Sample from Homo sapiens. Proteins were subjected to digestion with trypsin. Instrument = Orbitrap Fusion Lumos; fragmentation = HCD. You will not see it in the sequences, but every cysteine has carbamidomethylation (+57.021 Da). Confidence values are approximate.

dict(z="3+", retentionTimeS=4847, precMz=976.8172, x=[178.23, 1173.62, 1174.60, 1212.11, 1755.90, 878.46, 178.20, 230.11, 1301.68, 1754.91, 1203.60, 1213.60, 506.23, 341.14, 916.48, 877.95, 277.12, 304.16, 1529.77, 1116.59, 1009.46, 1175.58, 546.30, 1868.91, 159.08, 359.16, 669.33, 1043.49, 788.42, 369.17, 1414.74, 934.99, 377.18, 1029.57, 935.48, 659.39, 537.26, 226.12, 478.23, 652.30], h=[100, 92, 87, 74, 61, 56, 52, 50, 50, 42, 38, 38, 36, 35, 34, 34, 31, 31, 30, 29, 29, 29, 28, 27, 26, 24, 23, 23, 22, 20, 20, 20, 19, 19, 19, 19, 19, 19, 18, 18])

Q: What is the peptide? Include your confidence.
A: TGAFEPAEASVNPQDLQGSLQELK(+114.04)ER (0.99)

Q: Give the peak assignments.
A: 159.08 is b2, 226.12 is internal-PQ, 230.11 is b3, 277.12 is internal-FE, 304.16 is y2, 341.14 is internal-PQD, 369.17 is internal-PAEA, 377.18 is b4, 478.23 is a5, 506.23 is b5, 546.30 is y3, 659.39 is y4, 788.42 is y5, 877.95 is y14^2+, 878.46 is y14^2+ isotope, 916.48 is y6, 934.99 is y15^2+, 1029.57 is y7, 1116.59 is y8, 1173.62 is y9, 1203.60 is y21-17^2+, 1212.11 is y21^2+, 1301.68 is y10, 1414.74 is y11, 1529.77 is y12, 1754.91 is y14, 1755.90 is y14 isotope, 1868.91 is y15

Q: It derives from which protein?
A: Notchless protein homolog 1 (NLE1, Q9NVX2), residues 303 to 328.

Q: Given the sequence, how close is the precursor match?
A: m/z calculated: 976.8160. Resulting error: +1.3 ppm.

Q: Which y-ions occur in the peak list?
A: y2, y3, y4, y5, y6, y7, y8, y9, y10, y11, y12, y14, y15 and y21.

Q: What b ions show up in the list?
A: b2, b3, b4 and b5.